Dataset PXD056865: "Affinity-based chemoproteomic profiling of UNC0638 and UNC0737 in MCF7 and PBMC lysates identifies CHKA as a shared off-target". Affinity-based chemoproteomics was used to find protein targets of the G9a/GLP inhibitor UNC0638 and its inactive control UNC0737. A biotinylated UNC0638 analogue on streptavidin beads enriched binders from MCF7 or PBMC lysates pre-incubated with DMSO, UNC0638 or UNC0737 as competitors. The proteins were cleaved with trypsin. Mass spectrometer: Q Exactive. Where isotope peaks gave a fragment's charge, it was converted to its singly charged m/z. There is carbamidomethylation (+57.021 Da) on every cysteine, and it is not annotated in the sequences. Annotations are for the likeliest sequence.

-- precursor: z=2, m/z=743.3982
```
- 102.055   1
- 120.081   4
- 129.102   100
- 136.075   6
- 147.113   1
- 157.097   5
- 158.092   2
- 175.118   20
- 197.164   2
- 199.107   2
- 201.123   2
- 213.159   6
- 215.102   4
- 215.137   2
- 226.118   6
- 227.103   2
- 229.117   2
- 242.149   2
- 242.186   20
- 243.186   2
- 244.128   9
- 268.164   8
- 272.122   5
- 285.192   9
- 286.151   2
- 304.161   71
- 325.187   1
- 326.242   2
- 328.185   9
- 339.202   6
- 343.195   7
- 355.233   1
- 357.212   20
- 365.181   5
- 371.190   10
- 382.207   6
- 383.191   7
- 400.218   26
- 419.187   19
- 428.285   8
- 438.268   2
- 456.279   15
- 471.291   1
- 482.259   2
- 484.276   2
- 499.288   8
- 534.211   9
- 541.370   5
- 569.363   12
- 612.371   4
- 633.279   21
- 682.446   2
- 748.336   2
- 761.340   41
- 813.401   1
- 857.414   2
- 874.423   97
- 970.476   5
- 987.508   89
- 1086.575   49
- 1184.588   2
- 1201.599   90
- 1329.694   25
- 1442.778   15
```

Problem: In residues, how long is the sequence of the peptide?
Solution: Number of residues: 12.

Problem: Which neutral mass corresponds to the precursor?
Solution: 1484.782 Da, i.e. (m/z − 1.00728) × 2.

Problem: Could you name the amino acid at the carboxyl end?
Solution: Arginine, written R.

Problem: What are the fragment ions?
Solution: 175.118 -> y(1) +R, 304.161 -> y(2) +E, 419.187 -> y(3) +D, 534.211 -> y(4) +D, 633.279 -> y(5) +V, 761.340 -> y(6) +Q, 874.423 -> y(7) +L, 987.508 -> y(8) +L, 1086.575 -> y(9) +V, 1201.599 -> y(10) +D, 1329.694 -> y(11) +K, 157.097 -> b(1) +(carb)-L, 285.192 -> b(2) +K, 400.218 -> b(3) +D, 499.288 -> b(4) +V, 612.371 -> b(5) +L, 158.092 -> y(1)-NH3, 286.151 -> y(2)-H2O, 970.476 -> y(8)-NH3, 268.164 -> b(2)-NH3, 382.207 -> b(3)-H2O, 383.191 -> b(3)-NH3, 482.259 -> b(4)-NH3, 129.102 -> a(1), 471.291 -> a(4), 213.159 -> int VL, 215.102 -> int DV, 242.149 -> int LQ, 244.128 -> int KD, 326.242 -> int VLL, 328.185 -> int DVL, 343.195 -> int KDV, 355.233 -> int LLQ, 456.279 -> int KDVL, 102.055 -> imm E

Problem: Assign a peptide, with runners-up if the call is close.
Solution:
  (carb)-LKDVLLQVDDER - 0.85

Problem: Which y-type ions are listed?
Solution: y1, y2, y3, y4, y5, y6, y7, y8, y9, y10 and y11.

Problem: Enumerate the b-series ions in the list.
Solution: b1, b2, b3, b4 and b5.